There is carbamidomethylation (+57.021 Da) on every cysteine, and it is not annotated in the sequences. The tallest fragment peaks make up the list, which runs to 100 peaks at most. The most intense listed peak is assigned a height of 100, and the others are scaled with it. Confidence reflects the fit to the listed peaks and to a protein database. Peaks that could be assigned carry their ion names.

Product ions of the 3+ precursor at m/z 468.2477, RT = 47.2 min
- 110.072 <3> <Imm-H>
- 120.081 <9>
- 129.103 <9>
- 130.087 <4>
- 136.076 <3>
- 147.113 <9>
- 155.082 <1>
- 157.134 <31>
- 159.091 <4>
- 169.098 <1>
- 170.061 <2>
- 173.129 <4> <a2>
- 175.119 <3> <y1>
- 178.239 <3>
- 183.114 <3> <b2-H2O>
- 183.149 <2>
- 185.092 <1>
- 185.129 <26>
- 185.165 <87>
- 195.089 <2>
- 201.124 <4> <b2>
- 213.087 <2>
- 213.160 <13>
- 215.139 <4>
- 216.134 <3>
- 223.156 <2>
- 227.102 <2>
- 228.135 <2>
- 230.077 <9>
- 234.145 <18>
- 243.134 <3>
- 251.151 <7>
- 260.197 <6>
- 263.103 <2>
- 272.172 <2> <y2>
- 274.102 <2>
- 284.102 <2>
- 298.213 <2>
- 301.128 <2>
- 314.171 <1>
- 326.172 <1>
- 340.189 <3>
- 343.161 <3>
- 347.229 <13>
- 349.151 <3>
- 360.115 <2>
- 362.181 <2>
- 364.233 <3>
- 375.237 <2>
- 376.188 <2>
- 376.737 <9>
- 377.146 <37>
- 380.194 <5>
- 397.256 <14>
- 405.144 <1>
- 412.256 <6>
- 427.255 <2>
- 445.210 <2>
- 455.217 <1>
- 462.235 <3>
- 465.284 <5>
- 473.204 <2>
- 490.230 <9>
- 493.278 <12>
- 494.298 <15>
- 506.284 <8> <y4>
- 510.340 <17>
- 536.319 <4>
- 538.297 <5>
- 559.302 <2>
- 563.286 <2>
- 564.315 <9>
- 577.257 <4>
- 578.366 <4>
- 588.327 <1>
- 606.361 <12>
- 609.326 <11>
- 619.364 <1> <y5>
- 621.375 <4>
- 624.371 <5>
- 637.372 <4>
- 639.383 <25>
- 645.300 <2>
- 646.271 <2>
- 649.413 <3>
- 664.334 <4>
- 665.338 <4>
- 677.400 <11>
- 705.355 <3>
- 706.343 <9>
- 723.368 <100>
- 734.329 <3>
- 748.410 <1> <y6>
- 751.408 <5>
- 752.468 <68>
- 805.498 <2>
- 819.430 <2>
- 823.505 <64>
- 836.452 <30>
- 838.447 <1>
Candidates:
1) VTEPDLEIPHPR	probable
Formula: C62H99N17O20
Monoisotopic mass: 1401.7252 Da
Error: -2.8 ppm
Intensity explained: 3%
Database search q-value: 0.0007
Likely also present: IALELHLK [z=2] - y1 147.113, b2 185.129, y2 260.197, b3 298.213, y3 397.256, b4 427.255, y4 510.340, y5 639.383, b6 677.400, y6 752.468, y7 823.505

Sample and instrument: The sample was obtained from Moorella thermoacetica ATCC 39073. The sample: strain: ATCC 39073. Protein cleavage by trypsin. Spectra were recorded on Orbitrap Fusion Lumos using HCD fragmentation.